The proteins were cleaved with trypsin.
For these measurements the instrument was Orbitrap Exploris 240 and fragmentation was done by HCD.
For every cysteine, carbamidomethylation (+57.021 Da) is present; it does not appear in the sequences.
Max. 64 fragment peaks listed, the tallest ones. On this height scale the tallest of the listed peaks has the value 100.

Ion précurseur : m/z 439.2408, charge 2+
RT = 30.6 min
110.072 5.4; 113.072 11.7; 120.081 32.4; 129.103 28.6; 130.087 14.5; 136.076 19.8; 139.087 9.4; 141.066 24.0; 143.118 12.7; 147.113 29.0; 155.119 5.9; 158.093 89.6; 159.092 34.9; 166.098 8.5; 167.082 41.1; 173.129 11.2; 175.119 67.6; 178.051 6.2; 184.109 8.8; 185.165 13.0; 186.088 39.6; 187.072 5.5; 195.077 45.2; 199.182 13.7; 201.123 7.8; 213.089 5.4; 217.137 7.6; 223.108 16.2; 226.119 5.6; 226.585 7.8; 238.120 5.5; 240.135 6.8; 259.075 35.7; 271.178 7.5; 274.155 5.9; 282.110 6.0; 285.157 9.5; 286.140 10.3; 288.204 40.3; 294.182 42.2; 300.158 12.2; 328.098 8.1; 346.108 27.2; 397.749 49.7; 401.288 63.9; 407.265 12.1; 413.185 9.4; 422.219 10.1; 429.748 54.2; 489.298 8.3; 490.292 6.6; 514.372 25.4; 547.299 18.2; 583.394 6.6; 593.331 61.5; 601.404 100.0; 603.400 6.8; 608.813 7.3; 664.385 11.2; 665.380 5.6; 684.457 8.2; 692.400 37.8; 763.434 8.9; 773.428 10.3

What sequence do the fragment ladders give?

The precursor has m/z 439.2408 and charge 2+, which gives a neutral mass of 876.467 Da.

The y ladder begins at 19.018 (water plus a proton) and is read from the C-terminus:
y1 147.113: +128.095 = K
y2 294.182: +147.069 = F
y3 407.265: +113.083 = L/I
y? 593.331: +186.066 = possibly W, or A + D, or E + G (order not shown)
y? 692.400: +99.069 = V
y? 763.434: +71.034 = A
Subtracting the last y ion from MH+: 114.04 = N

b series, N-terminal end first, starting from the mass of a proton (1.007):
b2 186.088: +185.081 = possibly A + N, or G + Q (order not shown)
b3 285.157: +99.069 = V

Sequence with mass gaps: NAV[gap 186.066]LFK. Mass does not tell L from I, so L stands for either.

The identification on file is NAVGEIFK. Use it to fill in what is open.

- GE: calculated 186.064, observed 186.066
Total: 876.471 Da calculated, 876.467 Da from the precursor.

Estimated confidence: 0.99
Annotated peaks: imm(F) = 120.081; y1-H2O = 129.103; y1-NH3 = 130.087; y1 = 147.113; a2 = 158.093; b2 = 186.088; b3 = 285.157; int. VGE = 286.140; y2 = 294.182; int. GEI = 300.158; y3 = 407.265; y5 = 593.331; y6 = 692.400; y7 = 763.434